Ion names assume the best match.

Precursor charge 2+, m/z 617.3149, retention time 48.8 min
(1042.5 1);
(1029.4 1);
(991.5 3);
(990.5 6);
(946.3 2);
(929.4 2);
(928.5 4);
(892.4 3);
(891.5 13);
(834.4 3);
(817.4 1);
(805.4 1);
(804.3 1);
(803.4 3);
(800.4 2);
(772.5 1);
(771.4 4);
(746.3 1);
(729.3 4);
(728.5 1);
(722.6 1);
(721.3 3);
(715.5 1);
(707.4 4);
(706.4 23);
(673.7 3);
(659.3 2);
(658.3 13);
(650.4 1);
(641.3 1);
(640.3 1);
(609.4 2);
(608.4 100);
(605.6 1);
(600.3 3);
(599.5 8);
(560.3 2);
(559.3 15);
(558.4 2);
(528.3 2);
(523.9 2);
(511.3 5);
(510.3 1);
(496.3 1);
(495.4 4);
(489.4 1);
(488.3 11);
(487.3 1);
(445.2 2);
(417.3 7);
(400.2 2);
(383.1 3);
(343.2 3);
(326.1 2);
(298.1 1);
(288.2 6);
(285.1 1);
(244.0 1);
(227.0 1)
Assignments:
- y2, 288.2
- b3-NH3, 326.1
- b3, 343.2
- b4-NH3, 383.1
- y3, 417.3
- y4, 488.3
- y4 M+1, 489.4
- b5-NH3, 511.3
- y5, 559.3
- y5 M+1, 560.3
- precursor-H2O²⁺, 608.4
- b6-NH3, 658.3
- b6-NH3 M+1, 659.3
- y6, 706.4
- y6 M+1, 707.4
- b7-NH3, 729.3
- b8-NH3, 800.4
- y7, 834.4
- y8, 891.5
- y8 M+1, 892.4
- b9-H2O, 928.5
- y9, 990.5
- y9 M+1, 991.5
Proposed sequence: QDVGQFAAEIR
Confidence: 99%
Formula: C53H84N16O18
Calculated mass: 1232.6149 Da
Mass error: +0.2 ppm
Explained intensity: 77%
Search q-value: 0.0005
Observed mass: 1232.615 Da

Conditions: Peptides were produced with trypsin as the protease. The measurements used LTQ Orbitrap Velos as the mass spectrometer and CID for fragmentation. Low-resolution MS/MS; allow 0.5 m/z on fragment masses.